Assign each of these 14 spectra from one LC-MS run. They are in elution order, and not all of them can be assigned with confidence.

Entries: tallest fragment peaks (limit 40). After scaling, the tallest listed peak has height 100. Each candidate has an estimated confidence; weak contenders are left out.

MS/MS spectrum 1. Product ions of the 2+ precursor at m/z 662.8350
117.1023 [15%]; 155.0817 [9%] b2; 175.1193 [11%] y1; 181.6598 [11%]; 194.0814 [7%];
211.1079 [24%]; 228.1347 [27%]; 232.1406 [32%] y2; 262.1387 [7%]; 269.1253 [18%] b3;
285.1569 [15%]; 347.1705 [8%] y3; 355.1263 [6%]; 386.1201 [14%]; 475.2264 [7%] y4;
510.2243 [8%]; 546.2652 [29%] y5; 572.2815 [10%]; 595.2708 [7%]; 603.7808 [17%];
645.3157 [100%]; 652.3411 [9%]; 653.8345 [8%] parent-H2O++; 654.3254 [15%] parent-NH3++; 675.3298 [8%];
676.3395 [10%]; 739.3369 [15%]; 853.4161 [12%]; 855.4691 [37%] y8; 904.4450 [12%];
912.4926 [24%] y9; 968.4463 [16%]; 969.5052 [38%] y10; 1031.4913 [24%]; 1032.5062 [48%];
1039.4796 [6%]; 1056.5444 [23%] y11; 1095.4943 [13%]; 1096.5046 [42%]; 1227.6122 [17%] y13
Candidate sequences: {"PGNSGGPIVAQDGR": "99%"}
Mass error: +1.8 ppm | Taxon: Mycobacterium tuberculosis | Residues the ladder does not order: P7-V9

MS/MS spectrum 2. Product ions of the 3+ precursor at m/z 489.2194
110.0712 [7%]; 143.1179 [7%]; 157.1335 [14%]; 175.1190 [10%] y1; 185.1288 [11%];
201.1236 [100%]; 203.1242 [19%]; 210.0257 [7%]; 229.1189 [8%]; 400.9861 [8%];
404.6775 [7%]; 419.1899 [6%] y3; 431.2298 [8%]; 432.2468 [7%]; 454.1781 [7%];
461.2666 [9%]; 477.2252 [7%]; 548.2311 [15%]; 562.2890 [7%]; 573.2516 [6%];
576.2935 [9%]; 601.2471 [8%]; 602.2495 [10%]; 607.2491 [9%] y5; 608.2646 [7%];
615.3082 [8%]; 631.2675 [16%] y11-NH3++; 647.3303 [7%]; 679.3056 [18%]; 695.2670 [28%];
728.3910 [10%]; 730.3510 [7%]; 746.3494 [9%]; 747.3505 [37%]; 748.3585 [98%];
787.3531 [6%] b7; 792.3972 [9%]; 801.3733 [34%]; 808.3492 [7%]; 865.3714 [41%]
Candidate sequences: {"ADDRISEAGMEDR at M+1": "55%"}

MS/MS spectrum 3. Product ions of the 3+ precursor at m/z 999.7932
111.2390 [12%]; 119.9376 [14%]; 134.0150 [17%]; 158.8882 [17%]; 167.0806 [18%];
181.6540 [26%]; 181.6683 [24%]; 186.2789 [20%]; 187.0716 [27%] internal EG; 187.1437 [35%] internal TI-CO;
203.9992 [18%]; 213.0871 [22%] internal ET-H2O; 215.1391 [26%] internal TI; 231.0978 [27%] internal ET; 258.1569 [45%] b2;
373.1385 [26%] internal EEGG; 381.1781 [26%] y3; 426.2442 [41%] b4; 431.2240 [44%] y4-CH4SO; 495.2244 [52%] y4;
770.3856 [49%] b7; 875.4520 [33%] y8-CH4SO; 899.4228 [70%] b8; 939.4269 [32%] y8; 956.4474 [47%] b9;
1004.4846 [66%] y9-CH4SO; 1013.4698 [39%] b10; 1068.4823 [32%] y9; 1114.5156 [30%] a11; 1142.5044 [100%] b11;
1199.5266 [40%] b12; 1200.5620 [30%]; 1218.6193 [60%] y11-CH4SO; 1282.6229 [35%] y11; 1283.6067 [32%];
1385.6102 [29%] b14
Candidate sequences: {"RTPASQEEGGEGGEETVTIETETLNSM[Oxidation]K at M+1": "99%"}
Taxon: Mycobacterium tuberculosis | Residues the ladder does not order: R1-T2, P3-A4, S5-E7, G13-E14, E15-V17, T18-I19, T21-L24, S26-K28

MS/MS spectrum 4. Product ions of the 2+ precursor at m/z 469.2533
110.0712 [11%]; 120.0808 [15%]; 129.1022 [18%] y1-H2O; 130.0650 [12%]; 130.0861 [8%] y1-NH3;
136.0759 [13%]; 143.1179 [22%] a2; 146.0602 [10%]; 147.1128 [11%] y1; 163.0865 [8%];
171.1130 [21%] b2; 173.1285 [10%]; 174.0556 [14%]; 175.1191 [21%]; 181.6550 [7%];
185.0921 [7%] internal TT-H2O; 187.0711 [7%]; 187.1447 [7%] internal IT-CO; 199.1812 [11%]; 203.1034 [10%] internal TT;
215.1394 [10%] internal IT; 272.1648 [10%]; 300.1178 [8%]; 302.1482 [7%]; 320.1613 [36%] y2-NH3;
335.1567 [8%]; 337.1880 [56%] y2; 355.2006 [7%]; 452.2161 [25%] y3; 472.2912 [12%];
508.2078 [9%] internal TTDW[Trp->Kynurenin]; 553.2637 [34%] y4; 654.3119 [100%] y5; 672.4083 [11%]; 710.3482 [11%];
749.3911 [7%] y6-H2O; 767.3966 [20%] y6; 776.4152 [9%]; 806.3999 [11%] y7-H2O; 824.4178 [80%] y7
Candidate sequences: {"LGITTDW[Trp->Kynurenin]K": "90%"}
Mass error: +0.4 ppm | Taxon: Mycobacterium tuberculosis | Residues the ladder does not order: none

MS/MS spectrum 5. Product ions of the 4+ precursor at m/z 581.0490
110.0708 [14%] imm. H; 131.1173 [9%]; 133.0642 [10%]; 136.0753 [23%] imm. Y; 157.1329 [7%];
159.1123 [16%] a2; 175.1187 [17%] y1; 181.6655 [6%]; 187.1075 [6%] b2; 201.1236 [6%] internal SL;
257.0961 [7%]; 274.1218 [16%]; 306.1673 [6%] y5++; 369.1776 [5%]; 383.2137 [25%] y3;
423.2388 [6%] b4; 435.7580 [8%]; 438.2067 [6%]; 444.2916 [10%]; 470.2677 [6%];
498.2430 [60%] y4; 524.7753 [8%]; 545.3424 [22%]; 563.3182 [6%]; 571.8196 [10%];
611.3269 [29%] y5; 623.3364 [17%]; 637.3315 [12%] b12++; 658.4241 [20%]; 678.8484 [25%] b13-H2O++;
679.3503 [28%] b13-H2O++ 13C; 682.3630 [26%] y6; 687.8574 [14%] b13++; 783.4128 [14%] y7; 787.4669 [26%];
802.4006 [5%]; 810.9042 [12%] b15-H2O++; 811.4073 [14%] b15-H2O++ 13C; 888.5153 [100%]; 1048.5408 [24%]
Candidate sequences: {"SVVHSLIDHDGITYTAIDAHR at M+1": "99%"}
Taxon: Mycobacterium tuberculosis | Residues the ladder does not order: S1-V2, V3-H4, S5-I12, A19-H20

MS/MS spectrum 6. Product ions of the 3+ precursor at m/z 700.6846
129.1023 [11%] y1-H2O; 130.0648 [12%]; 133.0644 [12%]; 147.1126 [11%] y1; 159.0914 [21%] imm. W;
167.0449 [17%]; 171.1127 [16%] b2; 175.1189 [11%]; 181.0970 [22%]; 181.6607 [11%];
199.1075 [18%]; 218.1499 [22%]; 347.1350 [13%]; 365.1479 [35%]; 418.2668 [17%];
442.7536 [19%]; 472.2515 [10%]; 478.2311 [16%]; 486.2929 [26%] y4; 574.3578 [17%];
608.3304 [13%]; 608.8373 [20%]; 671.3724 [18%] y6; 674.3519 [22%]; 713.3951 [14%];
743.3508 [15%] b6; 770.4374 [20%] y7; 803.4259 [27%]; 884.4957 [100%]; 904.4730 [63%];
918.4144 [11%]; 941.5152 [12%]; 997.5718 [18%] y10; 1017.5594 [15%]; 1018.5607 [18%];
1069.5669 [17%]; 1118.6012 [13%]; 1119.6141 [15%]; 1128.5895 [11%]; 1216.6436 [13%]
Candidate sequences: {"GLRDWDQC[Carbamidomethyl]AGGIVGQPEIK at M+1": "90%"}
Taxon: Mycobacterium tuberculosis | Residues the ladder does not order: G1-L2, R3-D6, Q7-A9, G10-I12, G14-Q15, P16-I18

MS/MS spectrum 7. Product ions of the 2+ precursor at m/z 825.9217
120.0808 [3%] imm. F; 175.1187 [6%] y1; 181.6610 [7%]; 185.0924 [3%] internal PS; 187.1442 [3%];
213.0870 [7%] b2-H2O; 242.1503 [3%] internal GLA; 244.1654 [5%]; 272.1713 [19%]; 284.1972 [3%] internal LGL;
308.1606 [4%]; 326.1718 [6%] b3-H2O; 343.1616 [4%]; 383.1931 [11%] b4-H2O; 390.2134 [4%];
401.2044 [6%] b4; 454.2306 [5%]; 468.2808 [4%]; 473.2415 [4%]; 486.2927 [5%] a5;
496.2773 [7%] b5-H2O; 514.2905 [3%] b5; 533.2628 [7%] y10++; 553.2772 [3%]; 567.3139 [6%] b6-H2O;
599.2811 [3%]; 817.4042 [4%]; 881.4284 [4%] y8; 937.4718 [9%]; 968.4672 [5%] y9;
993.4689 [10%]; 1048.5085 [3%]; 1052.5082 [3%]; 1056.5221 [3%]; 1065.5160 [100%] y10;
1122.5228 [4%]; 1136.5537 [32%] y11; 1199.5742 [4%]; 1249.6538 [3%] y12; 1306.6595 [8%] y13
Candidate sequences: {"ETLGLAPSGSC[Carbamidomethyl]FLAAR at M+1": "90%"}
Taxon: Mycobacterium tuberculosis | Residues the ladder does not order: E1-L3, G9-A15

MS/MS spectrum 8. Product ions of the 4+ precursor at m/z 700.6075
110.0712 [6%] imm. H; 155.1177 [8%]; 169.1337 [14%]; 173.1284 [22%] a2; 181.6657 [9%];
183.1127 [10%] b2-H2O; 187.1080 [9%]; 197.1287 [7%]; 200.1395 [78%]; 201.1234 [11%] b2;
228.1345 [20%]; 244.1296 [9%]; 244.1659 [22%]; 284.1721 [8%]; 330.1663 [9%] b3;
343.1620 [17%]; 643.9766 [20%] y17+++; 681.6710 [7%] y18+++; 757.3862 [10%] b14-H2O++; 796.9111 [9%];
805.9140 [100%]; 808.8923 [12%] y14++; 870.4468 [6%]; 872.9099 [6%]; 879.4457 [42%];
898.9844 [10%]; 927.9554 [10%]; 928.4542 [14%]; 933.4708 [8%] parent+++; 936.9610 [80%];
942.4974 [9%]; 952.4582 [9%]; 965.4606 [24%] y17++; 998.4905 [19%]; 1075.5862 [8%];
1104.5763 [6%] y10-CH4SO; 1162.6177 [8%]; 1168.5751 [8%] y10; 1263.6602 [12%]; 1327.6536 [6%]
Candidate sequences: {"TVELVDVLPSEPHDVPM[Oxidation]THALTPER at M+1": "70%"}

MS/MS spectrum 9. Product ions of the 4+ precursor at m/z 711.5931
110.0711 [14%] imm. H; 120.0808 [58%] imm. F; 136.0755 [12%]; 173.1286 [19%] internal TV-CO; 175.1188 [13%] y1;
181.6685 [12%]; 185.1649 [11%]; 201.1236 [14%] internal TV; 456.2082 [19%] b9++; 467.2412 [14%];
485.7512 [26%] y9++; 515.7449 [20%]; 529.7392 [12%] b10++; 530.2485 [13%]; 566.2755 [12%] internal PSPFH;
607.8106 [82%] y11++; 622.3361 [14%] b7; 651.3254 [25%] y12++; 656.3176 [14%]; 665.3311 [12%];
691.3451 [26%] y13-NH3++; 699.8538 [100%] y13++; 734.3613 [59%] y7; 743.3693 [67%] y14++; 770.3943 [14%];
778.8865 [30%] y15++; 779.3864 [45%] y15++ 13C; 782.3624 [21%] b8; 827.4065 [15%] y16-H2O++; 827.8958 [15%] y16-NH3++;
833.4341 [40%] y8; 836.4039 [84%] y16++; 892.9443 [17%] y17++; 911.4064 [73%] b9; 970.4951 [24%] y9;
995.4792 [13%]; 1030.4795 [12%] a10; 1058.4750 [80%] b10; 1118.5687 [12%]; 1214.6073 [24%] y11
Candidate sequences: {"AATAHGLC[Carbamidomethyl]EFIDASPSPFHVC[Carbamidomethyl]ATVAGR at M+1": "99%"}
Taxon: Mycobacterium tuberculosis | Residues the ladder does not order: A1-L7, P17-F18, C21-G26

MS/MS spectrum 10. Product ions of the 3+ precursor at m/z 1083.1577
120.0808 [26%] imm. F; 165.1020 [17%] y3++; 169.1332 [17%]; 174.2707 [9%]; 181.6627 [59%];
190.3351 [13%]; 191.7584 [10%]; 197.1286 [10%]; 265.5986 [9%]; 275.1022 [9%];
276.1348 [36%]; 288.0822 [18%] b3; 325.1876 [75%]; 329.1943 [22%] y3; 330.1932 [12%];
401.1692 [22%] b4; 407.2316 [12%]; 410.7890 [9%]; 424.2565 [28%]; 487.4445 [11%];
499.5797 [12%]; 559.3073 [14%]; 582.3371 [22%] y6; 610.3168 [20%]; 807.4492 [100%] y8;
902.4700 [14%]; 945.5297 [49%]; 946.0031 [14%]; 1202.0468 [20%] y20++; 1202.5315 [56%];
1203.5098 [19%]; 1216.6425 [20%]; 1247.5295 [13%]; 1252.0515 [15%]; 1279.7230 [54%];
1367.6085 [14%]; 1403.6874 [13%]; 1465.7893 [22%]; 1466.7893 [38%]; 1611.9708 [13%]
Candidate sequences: {"GDDLITEVPPDRWDC[Carbamidomethyl]DEFYDPQPGVPGR at M+2": "60%"}

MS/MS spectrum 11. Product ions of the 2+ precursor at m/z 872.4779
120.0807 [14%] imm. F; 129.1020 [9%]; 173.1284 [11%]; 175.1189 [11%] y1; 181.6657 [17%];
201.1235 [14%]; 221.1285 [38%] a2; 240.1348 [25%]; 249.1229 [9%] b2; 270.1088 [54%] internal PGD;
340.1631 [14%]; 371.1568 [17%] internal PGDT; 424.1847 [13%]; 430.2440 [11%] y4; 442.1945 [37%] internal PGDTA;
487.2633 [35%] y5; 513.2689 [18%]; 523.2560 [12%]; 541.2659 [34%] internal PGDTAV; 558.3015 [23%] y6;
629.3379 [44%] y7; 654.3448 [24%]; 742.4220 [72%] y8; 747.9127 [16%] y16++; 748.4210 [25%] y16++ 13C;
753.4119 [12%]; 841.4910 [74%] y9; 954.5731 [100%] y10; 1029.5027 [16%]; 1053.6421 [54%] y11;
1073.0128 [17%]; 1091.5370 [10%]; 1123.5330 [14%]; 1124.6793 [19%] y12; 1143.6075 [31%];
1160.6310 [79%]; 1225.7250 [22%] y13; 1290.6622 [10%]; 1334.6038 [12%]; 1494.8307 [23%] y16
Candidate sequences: {"TFPGDTAVLVLAAGPGTR at M+1": "99%"}
Taxon: Mycobacterium tuberculosis | Residues the ladder does not order: T1-F2, P3-D5, P15-T17

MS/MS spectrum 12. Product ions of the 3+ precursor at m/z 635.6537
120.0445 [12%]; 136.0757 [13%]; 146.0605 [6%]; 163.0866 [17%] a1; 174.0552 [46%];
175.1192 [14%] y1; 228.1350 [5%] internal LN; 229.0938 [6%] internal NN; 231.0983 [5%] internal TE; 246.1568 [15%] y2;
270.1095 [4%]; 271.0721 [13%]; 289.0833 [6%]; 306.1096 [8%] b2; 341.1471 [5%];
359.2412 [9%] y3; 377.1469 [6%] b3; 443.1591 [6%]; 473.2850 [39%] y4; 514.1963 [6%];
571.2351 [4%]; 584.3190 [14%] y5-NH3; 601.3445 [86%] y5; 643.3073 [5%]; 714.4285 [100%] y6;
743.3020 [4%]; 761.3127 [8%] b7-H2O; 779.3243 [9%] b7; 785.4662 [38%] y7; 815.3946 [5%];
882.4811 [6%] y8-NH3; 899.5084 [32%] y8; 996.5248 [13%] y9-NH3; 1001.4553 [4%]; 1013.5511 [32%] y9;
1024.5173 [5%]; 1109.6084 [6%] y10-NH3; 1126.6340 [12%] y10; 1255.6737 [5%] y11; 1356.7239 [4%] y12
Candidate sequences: {"W[Trp->Kynurenin]DATATELNNALQNLAR": "90%"}
Mass error: +0.2 ppm | Taxon: Mycobacterium tuberculosis | Residues the ladder does not order: W1-D2, T4-A5

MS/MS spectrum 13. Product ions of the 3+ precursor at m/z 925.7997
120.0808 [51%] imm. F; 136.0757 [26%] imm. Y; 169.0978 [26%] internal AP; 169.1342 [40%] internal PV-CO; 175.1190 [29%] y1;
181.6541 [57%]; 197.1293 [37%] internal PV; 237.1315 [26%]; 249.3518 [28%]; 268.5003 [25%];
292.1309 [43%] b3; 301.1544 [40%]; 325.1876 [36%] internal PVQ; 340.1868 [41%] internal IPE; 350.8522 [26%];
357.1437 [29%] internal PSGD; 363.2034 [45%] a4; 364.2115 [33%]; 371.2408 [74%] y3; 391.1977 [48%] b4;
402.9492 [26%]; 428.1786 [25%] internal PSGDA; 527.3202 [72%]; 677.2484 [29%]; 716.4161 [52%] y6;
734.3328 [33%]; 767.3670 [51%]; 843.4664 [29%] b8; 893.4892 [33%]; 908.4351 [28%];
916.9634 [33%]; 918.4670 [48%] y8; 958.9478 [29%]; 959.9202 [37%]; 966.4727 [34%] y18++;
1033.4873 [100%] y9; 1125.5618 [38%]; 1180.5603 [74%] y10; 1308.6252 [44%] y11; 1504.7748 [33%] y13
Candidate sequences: {"YAGVIPELPSGDAPVQFDSDMTLPVR at M+1": "90%"}
Taxon: Mycobacterium tuberculosis | Residues the ladder does not order: Y1-G3, I5-L8, P9-A13, P14-V15, S19-D20, M21-L23, P24-V25

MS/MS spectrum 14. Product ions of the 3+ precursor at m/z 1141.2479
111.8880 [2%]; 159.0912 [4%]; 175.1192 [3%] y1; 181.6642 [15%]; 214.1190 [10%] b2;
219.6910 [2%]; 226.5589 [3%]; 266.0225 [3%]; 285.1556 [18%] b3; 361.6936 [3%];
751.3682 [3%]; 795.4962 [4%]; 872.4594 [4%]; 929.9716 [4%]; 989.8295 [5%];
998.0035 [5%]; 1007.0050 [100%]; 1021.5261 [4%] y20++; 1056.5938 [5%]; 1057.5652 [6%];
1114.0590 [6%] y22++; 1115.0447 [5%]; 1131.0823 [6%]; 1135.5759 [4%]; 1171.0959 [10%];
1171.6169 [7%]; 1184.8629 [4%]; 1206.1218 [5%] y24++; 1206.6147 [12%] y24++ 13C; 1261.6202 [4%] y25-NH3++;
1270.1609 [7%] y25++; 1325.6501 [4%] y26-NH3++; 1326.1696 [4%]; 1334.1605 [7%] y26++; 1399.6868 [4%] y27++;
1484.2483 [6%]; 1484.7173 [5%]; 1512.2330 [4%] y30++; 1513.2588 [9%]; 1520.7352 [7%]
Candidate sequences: {"VNALGPAMQQALNAAIDNADRDDVGALVITGNGR at M+1": "90%"}
Taxon: Mycobacterium tuberculosis | Residues the ladder does not order: V1-N2, G5-A7, A11-L12, N13-A14, A15-G33

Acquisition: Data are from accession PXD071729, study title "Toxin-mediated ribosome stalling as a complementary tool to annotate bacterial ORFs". organism=Mycobacterium tuberculosis H37Rv. enzyme=trypsin. Acquired on Orbitrap Eclipse.